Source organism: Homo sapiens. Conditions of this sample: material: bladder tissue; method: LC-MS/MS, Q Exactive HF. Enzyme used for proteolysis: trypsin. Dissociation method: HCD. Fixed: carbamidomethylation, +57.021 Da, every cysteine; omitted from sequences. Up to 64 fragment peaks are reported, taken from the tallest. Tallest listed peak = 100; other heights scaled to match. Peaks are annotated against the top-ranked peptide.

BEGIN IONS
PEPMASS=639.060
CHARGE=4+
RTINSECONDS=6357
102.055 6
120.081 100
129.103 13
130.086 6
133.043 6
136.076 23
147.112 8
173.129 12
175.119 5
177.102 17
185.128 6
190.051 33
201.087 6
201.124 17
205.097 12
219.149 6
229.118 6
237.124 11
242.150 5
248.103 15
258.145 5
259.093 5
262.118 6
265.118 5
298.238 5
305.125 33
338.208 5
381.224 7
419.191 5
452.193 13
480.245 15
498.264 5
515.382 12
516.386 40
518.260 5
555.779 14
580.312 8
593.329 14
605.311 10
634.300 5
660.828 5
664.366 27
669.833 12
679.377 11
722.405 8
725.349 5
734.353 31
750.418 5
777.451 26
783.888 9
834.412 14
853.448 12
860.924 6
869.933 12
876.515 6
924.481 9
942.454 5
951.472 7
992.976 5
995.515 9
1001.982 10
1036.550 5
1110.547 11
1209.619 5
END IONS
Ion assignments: 147.112 -> y1, 381.224 -> y3, 722.405 -> y6, 853.448 -> y7, 924.481 -> y8, 995.515 -> y9, 498.264 -> y9^2, 1110.547 -> y10, 555.779 -> y10^2, 1209.619 -> y11, 605.311 -> y11^2, 669.833 -> y12^2, 734.353 -> y13^2, 783.888 -> y14^2, 834.412 -> y15^2, 869.933 -> y16^2, 1001.982 -> y18^2, 248.103 -> b2, 305.125 -> b3, 452.193 -> b4, 129.103 -> y1-H2O, 130.086 -> y1-NH3, 660.828 -> y12-H2O^2, 725.349 -> y13-H2O^2, 860.924 -> y16-H2O^2, 942.454 -> y17-H2O^2, 992.976 -> y18-H2O^2, 634.300 -> b6-H2O, 173.129 -> VT-CO internal, 177.102 -> FG-CO internal, 201.124 -> VT internal, 205.097 -> FG internal, 229.118 -> VE internal, 237.124 -> TY-CO internal, 259.093 -> EE internal, 265.118 -> TY internal, 102.055 -> imm E, 120.081 -> imm F, 136.076 -> imm Y
Potential peptides:
1) (carb)-GFGFVTYATVEEVDAAMNARPHK | firm, 99%
Modifications: carbamylation on the N-terminus | Chemical formula: C113H169N31O35S